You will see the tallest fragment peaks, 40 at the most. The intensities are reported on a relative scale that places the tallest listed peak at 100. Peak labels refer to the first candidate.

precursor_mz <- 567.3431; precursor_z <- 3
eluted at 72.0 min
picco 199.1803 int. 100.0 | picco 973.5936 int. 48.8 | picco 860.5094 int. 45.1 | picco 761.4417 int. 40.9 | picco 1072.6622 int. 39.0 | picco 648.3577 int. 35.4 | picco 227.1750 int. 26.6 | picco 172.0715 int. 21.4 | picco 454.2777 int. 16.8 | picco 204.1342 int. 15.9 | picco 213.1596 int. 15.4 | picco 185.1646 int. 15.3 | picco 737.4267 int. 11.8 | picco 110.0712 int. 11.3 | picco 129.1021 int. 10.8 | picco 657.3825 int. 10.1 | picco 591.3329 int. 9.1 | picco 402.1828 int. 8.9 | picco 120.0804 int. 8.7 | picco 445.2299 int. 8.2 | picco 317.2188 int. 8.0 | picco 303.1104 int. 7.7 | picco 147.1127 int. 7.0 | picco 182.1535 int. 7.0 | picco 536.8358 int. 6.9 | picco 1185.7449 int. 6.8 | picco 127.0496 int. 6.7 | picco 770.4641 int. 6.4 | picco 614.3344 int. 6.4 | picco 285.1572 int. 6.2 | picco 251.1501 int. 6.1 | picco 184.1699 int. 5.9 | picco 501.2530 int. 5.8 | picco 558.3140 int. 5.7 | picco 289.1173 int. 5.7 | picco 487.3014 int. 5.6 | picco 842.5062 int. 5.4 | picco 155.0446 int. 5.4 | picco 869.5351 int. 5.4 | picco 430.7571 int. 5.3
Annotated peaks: no ion series assigned
Top candidate: no peptide assigned

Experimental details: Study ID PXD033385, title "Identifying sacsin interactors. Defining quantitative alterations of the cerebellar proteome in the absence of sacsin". The study's record names Homo sapiens and Mus musculus. The sample: strain: C57BL/6; material: cerebellum; genotype: wild type; extract: whole tissue lysate (8 M urea); method: Orbitrap Exploris 480. The peptides come from proteins digested with trypsin. Fragmentation mode: HCD.